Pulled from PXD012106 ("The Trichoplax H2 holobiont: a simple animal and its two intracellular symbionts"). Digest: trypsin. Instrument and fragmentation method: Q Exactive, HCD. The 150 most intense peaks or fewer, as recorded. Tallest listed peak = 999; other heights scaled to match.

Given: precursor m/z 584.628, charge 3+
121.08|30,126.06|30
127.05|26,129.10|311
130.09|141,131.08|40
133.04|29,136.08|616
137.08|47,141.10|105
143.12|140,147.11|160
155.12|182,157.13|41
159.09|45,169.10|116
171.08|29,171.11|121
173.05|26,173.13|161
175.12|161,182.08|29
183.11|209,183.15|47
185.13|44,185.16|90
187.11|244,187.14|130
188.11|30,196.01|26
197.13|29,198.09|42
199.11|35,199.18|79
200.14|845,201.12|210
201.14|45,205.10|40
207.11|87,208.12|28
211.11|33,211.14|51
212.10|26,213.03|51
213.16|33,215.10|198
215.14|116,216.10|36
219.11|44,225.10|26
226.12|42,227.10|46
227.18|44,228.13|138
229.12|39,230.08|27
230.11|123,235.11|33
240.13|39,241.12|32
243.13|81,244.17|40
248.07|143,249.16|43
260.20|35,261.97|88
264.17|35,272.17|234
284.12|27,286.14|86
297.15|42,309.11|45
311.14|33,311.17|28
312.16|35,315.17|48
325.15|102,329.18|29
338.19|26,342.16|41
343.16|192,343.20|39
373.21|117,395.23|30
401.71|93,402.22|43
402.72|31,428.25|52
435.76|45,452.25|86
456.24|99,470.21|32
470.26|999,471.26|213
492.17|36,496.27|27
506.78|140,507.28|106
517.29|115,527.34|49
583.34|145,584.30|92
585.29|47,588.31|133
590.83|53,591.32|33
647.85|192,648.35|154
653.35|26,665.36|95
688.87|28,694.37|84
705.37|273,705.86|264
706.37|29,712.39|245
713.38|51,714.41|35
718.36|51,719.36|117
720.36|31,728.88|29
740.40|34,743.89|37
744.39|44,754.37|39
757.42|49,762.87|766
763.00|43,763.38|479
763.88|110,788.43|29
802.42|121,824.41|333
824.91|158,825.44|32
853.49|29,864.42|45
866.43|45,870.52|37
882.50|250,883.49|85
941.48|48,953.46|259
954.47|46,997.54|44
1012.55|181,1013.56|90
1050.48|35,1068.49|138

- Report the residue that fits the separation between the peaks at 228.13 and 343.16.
  It works out to 115.03, which fits aspartate (D) (residue mass 115.03).

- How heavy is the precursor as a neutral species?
  Neutral mass: 1750.862 Da; formula: (m/z − 1.00728) × 3.

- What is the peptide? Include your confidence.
  1) NIDDNFYITEVRPR 99%

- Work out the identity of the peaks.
  m/z 175.12: y1
m/z 272.17: y2
m/z 527.34: y4
m/z 264.17: y4(2+)
m/z 757.42: y6
m/z 870.52: y7
m/z 435.76: y7(2+)
m/z 517.29: y8(2+)
m/z 590.83: y9(2+)
m/z 647.85: y10(2+)
m/z 705.37: y11(2+)
m/z 762.87: y12(2+)
m/z 228.13: b2
m/z 343.16: b3
m/z 740.40: y6-NH3
m/z 853.49: y7-NH3
m/z 754.37: y12-NH3(2+)
m/z 211.11: b2-NH3
m/z 325.15: b3-H2O
m/z 200.14: a2
m/z 315.17: a3
m/z 492.17: int DDNF
m/z 136.08: immonium Y
m/z 137.08: immonium Y+i
m/z 201.14: a2+i
m/z 648.35: y10(2+)+i
m/z 705.86: y11(2+)+i
m/z 763.38: y12(2+)+i
m/z 763.88: y12(2+)+2i

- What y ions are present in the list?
  y1, y2, y4, y6, y7, y8, y9, y10, y11 and y12.

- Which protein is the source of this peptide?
  Prolyl 4-hydroxylase alpha subunit Fe(2+) 2OG dioxygenase domain-containing protein (TRIADDRAFT_64016, B3RZK4, Trichoplax adhaerens), residues 411 to 424.

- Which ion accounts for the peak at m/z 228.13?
  That's b2 at m/z 228.13, in other words the first 2 residues (NI), charge 1+.

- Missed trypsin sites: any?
  It has none.